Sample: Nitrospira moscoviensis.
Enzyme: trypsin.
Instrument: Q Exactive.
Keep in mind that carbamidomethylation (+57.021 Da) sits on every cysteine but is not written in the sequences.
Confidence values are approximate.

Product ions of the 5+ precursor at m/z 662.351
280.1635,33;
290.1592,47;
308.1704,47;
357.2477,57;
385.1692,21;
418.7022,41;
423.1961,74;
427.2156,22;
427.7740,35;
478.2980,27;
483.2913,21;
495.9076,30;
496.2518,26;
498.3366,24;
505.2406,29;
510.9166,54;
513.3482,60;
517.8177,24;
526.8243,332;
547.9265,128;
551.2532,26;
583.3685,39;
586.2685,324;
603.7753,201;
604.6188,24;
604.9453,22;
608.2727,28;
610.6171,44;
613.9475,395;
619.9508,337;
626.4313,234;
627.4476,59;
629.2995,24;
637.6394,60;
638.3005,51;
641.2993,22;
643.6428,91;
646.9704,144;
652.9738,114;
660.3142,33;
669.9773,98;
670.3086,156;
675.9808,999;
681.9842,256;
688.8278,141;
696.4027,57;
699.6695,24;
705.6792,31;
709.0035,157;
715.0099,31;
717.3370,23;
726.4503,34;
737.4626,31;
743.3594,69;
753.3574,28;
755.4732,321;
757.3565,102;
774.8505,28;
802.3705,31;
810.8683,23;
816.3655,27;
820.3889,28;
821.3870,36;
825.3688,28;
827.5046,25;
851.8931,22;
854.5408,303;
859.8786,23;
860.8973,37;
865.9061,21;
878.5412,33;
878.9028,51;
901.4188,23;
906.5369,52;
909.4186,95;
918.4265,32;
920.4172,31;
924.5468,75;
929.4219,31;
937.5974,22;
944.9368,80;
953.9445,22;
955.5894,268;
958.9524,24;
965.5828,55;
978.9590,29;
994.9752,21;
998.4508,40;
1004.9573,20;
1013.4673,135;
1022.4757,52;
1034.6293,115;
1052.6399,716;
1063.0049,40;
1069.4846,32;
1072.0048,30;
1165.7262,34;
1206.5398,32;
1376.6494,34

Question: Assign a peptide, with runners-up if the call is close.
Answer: HAVDQERPSADLGHQDTVSVLPTVELRPIK
How sure: high

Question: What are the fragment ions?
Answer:
m/z 290.16: b3-H2O
m/z 308.17: b3
m/z 357.25: y3
m/z 418.70: b7++
m/z 423.20: b4
m/z 427.22: int(PTVE)
m/z 427.77: y7++
m/z 478.30: y8++
m/z 505.24: b14+++
m/z 513.35: y4
m/z 517.82: y9-H2O++
m/z 526.82: y9++
m/z 547.93: b15+++
m/z 551.25: b5
m/z 583.37: y10++
m/z 586.27: b16+++
m/z 603.78: b11++
m/z 619.95: b17+++
m/z 626.43: y5
m/z 652.97: b18+++
m/z 660.31: b12++
m/z 681.98: b19+++
m/z 688.83: b13++
m/z 696.40: int(PTVELR)
m/z 715.01: b20+++
m/z 737.46: y6-H2O
m/z 755.47: y6
m/z 757.36: b14++
m/z 821.39: b15++
m/z 854.54: y7
m/z 878.90: b16++
m/z 920.42: b17-H2O++
m/z 929.42: b17++
m/z 955.59: y8
m/z 978.96: b18++
m/z 1013.47: b19-H2O++
m/z 1022.48: b19++
m/z 1034.63: y9-H2O
m/z 1052.64: y9
m/z 1063.00: b20-H2O++
m/z 1072.00: b20++
m/z 1165.73: y10
m/z 1206.54: b11
m/z 1376.65: b13

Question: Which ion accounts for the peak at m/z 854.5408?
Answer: The signal at m/z 854.5408 is annotated y7: the last 7 residues (VELRPIK), charge 1+.

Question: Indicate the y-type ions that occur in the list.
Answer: y3, y4, y5, y6, y7, y8, y9 and y10.

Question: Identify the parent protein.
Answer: Outer membrane protein beta-barrel domain-containing protein (NITMOv2_0306, A0A0K2G798), residues 96 to 125.

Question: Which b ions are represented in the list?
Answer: b3, b4, b5, b7, b11, b12, b13, b14, b15, b16, b17, b18, b19 and b20.